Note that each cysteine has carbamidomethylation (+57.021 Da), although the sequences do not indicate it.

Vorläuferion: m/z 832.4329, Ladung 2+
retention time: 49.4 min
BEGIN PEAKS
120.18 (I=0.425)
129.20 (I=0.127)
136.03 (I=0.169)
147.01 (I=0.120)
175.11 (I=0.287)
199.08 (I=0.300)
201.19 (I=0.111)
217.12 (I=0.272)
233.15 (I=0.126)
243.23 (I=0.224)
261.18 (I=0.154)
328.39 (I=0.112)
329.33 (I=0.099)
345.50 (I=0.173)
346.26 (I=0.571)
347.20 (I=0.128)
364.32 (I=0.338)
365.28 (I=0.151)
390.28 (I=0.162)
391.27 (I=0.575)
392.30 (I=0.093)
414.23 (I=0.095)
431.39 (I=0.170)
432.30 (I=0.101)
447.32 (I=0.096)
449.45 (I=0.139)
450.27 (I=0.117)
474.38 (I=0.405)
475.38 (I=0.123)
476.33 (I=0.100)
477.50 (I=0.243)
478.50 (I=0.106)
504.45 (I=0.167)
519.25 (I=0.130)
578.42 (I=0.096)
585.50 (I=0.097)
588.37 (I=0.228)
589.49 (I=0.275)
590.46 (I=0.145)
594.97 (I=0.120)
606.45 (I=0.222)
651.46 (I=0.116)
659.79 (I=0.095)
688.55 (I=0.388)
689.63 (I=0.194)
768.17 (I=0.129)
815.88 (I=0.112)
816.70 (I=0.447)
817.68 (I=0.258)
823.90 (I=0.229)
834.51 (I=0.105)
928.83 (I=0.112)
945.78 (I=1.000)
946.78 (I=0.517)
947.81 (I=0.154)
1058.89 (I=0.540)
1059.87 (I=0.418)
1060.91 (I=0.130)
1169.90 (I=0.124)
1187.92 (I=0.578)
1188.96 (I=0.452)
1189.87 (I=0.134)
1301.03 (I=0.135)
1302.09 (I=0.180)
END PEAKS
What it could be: {"ESFLEIEKVDEAVR": "confident"}
Monoisotopic mass: 1662.8465 Da
Precursor error: +2.9 ppm
Intensity explained: 64%
Backbone bonds with an ion: 12 of 13
Measured neutral mass: 1662.851 Da
Explained peaks: {"y1 +R": 175.11, "y3 +AV": 345.50, "y4 +E": 474.38, "y5 +D": 589.49, "y6 +V": 688.55, "y7 +K": 816.70, "y8 +E": 945.78, "y9 +I": 1058.89, "y10 +E": 1187.92, "y11 +L": 1301.03, "y13(2+) +SF": 768.17, "b2 +ES": 217.12, "b3 +F": 364.32, "b4 +L": 477.50, "b5 +E": 606.45, "y3-17": 328.39, "b3-18": 346.26, "b5-18": 588.37, "a4": 449.45, "a5": 578.42, "prec-18(2+)": 823.90, "Imm-F": 120.18, "y4+i": 475.38, "b4+i": 478.50, "y6+i": 689.63, "y7+i": 817.68, "y8+i": 946.78, "y9+i": 1059.87, "y10+i": 1188.96}

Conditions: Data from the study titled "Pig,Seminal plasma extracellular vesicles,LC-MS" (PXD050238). Sample from Sus scrofa domesticus. Experimental condition: strain: Yorkshire; material: seminal plasma extracellular vesicles; extract: ultracentrifugation-isolated vesicles, urea lysis, FASP trypsin digest. Digested with trypsin. How were the spectra acquired? On Orbitrap Fusion, using HCD. The fragment scans are low resolution (about ±0.5 m/z).